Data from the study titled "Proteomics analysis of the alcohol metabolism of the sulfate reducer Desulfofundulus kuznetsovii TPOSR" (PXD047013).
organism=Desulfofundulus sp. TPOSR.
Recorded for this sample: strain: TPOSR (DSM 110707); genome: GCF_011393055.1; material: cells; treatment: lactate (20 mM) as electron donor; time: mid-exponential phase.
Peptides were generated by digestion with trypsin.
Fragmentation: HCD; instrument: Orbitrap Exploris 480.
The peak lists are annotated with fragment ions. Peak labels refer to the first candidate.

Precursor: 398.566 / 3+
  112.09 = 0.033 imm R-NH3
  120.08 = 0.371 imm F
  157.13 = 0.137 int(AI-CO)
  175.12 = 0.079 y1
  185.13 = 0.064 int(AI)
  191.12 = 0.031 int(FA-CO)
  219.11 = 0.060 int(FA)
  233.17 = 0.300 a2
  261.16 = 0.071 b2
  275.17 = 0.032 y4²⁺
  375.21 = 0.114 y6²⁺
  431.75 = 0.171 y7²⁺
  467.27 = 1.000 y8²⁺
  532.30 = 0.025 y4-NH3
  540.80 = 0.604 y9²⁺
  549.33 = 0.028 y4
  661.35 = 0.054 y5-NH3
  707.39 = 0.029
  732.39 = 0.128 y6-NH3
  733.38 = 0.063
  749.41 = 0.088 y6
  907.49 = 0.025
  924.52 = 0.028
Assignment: LFAIAEAFRR
Match confidence: 0.99
Alternatives: none
Modifications: none
Monoisotopic mass: 1192.6717 Da
Share of listed intensity explained: 96%
Bonds covered: 6 of 9
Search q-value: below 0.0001
Source protein: Carbamoyl phosphate synthase large chain (carB, A0A1M6J1Q2)
Measured neutral mass: 1192.676 Da
Order not shown by the fragments: A5-E6, A7-R9